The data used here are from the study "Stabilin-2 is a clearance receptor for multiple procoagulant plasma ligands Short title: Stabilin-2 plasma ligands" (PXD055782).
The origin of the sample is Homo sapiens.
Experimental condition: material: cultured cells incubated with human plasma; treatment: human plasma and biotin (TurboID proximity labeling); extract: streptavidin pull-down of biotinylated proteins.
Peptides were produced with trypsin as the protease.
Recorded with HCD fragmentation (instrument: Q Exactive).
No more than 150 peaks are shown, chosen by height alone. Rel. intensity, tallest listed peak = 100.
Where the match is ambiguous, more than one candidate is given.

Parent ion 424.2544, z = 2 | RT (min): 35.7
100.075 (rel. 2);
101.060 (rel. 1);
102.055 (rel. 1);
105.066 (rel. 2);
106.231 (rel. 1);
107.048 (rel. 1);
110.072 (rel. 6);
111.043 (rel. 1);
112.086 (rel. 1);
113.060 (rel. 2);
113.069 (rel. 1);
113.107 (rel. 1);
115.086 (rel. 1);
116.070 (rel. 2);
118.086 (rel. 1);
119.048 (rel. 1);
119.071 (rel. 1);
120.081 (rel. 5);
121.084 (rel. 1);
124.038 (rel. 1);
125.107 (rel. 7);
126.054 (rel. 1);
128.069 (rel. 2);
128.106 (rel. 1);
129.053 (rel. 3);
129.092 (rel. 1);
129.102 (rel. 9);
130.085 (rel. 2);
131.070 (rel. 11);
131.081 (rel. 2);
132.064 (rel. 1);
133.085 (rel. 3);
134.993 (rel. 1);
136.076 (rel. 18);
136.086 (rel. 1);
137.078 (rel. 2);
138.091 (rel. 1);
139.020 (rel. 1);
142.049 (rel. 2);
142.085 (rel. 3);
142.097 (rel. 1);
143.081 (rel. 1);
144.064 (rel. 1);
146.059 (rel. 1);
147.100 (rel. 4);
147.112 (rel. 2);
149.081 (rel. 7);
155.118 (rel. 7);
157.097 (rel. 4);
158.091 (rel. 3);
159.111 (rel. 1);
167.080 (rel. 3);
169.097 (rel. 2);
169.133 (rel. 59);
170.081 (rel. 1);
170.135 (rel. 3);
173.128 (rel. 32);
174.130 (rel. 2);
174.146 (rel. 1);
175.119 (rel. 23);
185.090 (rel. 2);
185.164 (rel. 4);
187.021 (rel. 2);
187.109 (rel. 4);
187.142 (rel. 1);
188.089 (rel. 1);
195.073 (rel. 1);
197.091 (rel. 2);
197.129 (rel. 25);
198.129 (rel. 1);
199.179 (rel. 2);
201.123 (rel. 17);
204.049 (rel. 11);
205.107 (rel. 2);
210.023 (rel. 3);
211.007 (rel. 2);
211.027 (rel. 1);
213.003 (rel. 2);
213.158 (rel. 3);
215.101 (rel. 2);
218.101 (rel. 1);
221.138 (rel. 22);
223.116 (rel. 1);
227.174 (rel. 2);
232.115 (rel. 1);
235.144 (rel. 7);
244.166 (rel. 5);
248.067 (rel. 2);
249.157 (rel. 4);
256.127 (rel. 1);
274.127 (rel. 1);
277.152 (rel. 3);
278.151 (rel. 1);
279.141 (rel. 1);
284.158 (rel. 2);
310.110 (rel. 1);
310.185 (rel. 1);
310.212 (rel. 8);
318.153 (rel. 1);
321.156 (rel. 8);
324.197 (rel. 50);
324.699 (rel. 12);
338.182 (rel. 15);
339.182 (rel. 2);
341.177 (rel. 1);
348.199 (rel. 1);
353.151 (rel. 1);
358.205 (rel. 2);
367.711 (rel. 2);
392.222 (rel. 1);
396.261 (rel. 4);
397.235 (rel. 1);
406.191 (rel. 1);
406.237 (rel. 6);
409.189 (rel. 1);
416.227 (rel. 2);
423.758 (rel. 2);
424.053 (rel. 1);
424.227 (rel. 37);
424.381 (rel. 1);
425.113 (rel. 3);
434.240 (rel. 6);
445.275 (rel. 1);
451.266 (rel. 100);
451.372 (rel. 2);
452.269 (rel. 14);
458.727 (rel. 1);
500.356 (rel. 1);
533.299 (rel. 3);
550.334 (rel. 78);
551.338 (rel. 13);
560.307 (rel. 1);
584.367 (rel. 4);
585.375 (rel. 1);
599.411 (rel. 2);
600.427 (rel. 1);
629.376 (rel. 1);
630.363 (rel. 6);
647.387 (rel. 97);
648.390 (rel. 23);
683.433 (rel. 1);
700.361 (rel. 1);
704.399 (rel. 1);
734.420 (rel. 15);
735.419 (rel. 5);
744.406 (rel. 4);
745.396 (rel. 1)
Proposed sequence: LSPVLYR
ID confidence: high
Modifications: none
Monoisotopic mass: 846.4963 Da
Explained intensity: 69%
Bond coverage: 6 of 6
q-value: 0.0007
Source protein: Immunoglobulin superfamily member 3 (IGSF3, O75054)
Location: 1058-1064
Precursor neutral mass: 846.494 Da
Order not fixed by the main ion series: none
Fragment annotation: 451.266 (y3), 647.387 (y5), 550.334 (y4), 169.133 (int(PV-CO)), 324.197 (y5 2+), 173.128 (a2), 197.129 (int(PV)), 648.390 (y5 isotope), 175.119 (y1), 136.076 (Y immonium), 201.123 (b2), 734.420 (y6), 338.182 (y2), 452.269 (y3 isotope), 551.338 (y4 isotope), 324.699 (y5 2+ isotope), 321.156 (y2-NH3), 310.212 (int(PVL)), 630.363 (y5-NH3), 434.240 (y3-NH3), 735.419 (y6 isotope), 157.097 (int(SP-CO)), 185.164 (int(VL-CO)), 170.135 (int(PV-CO) isotope), 213.158 (int(VL)), 158.091 (y1-NH3), 167.080 (int(SP-H2O)), 185.090 (int(SP)), 284.158 (int(SPV)), 367.711 (y6 2+), 174.130 (a2 isotope), 339.182 (y2 isotope), 137.078 (Y immonium isotope), 198.129 (int(PV) isotope), 112.086 (R-NH3 immonium)